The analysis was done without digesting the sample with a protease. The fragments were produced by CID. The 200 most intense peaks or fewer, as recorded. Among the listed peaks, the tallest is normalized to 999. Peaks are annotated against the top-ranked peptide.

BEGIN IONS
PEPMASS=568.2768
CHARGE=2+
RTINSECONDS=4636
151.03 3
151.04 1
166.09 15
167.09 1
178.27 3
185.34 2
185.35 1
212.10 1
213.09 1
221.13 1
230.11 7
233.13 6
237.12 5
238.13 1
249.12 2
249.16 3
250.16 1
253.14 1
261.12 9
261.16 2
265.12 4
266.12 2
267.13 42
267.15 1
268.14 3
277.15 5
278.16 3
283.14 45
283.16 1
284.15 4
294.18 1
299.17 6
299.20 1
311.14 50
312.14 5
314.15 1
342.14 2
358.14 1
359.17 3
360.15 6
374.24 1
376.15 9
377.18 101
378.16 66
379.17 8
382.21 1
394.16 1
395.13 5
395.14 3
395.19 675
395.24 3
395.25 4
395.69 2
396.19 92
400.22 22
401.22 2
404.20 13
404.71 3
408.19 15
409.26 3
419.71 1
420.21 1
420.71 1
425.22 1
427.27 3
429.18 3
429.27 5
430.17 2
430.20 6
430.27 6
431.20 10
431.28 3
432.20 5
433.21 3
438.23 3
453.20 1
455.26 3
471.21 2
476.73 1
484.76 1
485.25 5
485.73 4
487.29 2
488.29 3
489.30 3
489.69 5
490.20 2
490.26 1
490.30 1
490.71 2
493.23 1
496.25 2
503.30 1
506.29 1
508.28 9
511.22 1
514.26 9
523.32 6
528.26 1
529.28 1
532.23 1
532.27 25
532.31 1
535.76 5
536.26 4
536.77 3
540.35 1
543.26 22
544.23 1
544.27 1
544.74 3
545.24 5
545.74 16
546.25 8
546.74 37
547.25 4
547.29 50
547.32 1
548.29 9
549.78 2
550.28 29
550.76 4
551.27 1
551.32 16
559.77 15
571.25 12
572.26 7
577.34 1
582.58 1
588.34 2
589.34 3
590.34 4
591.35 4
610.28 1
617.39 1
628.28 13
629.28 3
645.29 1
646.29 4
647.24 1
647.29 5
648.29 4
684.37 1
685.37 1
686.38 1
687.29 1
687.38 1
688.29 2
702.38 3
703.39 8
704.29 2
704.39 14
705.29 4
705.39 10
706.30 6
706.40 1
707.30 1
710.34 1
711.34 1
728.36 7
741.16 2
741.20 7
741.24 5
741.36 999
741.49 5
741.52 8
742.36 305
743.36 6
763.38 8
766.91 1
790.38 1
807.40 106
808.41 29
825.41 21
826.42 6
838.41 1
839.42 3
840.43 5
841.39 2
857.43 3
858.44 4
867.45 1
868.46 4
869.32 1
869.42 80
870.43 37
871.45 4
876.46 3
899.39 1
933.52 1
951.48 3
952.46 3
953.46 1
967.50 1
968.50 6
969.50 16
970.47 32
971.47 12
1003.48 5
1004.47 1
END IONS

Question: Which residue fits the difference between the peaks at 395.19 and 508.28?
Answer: Measured gap 113.09 versus residue mass 113.08: a match to leucine or isoleucine (L/I).

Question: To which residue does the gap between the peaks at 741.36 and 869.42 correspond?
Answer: The spacing comes out at 128.06. That corresponds to glutamine (Q), residue mass 128.06.

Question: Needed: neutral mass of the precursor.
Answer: M = (m/z − 1.00728) × 2 = 1134.539 Da.

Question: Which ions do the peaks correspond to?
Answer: 166.09 = y(1) +F | 267.13 = y(2) +T | 395.19 = y(3) +Q | 508.28 = y(4) +L | 728.36 = y(6) +YG | 825.41 = y(7) +P | 311.14 = b(2) +FY | 408.19 = b(3) +P | 571.25 = b(4) +Y | 628.28 = b(5) +G | 741.36 = b(6) +L | 869.42 = b(7) +Q | 970.47 = b(8) +T | 249.12 = y(2)-H2O | 377.18 = y(3)-H2O | 378.16 = y(3)-NH3 | 490.26 = y(4)-H2O | 547.29 = y(5)-H2O | 710.34 = y(6)-H2O | 711.34 = y(6)-NH3 | 807.40 = y(7)-H2O | 952.46 = b(8)-H2O | 283.14 = a(2) | 543.26 = a(4) | 212.10 = internal-QT-H2O | 230.11 = internal-QT | 233.13 = internal-YP-CO | 261.12 = internal-YP | 299.17 = internal-GLQ | 400.22 = internal-GLQT | 167.09 = y(1) 13C | 268.14 = y(2) 13C | 284.15 = a(2) 13C | 312.14 = b(2) 13C | 379.17 = y(3)-NH3 13C | 401.22 = internal-GLQT 13C | 548.29 = y(5)-H2O 13C | 572.26 = b(4) 13C | 629.28 = b(5) 13C | 742.36 = b(6) 13C | 743.36 = b(6) 13C2 | 808.41 = y(7)-H2O 13C | 826.42 = y(7) 13C | 870.43 = b(7) 13C | 971.47 = b(8) 13C

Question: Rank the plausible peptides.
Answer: FYPYGLQTF (99%)